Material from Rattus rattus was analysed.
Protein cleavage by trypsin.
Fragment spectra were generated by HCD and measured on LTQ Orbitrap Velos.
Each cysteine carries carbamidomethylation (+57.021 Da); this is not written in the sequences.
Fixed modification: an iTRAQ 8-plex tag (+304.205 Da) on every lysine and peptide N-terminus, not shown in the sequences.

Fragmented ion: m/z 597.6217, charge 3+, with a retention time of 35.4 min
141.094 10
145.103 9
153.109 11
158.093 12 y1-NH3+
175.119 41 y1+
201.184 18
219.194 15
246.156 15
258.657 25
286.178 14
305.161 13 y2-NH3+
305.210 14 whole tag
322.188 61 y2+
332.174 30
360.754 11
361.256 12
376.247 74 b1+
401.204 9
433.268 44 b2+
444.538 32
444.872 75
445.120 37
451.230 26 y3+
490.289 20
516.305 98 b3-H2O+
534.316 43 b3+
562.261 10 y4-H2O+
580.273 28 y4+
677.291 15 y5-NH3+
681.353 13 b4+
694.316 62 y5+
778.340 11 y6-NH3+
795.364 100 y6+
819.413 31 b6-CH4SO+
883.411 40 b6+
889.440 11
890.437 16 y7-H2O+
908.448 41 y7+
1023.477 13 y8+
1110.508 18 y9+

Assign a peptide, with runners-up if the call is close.
AGTM[+15.9949]SDLTNEEFR
How sure: 99%
Other candidates: -

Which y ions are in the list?
y1, y2, y3, y4, y5, y6, y7, y8 and y9.

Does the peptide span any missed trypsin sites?
Zero missed sites.